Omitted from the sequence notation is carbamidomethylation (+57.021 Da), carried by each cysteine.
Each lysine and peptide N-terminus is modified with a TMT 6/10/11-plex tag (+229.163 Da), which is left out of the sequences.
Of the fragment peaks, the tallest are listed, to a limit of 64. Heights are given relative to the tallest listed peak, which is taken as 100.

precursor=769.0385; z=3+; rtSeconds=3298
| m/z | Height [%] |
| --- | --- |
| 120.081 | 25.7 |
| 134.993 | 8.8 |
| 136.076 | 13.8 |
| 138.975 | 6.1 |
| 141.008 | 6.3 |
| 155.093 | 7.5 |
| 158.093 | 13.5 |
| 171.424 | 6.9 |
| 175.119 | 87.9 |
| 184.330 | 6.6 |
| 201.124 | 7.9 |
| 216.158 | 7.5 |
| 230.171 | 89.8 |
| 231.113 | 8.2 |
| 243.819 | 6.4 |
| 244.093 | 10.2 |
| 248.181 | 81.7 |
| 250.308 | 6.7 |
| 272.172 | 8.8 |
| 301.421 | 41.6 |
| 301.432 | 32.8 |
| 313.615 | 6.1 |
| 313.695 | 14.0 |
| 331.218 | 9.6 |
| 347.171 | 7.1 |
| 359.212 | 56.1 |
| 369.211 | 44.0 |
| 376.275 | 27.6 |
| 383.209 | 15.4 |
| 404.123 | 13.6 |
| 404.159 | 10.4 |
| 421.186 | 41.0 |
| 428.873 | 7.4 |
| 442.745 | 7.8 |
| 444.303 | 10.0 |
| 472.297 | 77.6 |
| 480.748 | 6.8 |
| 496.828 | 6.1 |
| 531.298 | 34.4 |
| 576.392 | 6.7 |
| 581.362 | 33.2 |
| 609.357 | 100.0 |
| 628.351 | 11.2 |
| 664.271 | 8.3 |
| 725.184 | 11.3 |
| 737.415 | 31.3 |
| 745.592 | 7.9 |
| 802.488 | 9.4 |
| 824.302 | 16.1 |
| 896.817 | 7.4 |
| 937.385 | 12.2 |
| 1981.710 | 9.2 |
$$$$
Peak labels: 175.119: y1, 421.186: y3, 664.271: y5, 824.302: y6, 937.385: y7, 359.212: b1, 472.297: b2, 609.357: b3, 737.415: b4, 369.211: b4 2+, 442.745: b5 2+, 158.093: y1-NH3, 404.159: y3-NH3, 331.218: a1, 444.303: a2, 581.362: a3, 244.093: int QD, 347.171: int QFA, 404.123: int CQD, 120.081: immonium F, 230.171: cleaved tag
ID: ELHQFAQDGLICQDMDR
Assignment confidence: 0.99
Other possibilities: none close
Modified residues: only the fixed ones; Molecular formula: C94[13C]4H154N27[15N]O32S2; Calculated monoisotopic mass: 2304.0830 Da; Matched intensity: 62%; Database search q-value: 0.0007; Protein match: Nucleoporin NUP188 (Nup188, Q6ZQH8); Organism: Mus musculus; Observed mass: 2304.094 Da; Order taken from the database: A6-L10, Q13-D14, M15-D16
Probable co-eluting peptide: ATEPHMLETYTPEVTK (3+), giving 376.275: y1, 531.298: b3, 576.392: y3, 628.351: b4, 802.488: y5

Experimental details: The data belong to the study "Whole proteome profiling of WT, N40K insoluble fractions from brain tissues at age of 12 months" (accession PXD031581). This one is from Mus musculus. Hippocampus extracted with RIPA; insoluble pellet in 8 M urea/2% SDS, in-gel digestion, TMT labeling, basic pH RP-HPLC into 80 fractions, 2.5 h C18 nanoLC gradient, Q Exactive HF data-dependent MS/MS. Recorded for this sample: run type: fraction series; material: hippocampus; time: 12 months of age; extract: RIPA-insoluble fraction (8 M urea, 2% SDS); tmt mix: wild type and N40K transgenic; fraction: 35. Peptides were produced with trypsin as the protease. The measurements used Q Exactive HF as the mass spectrometer and HCD for fragmentation.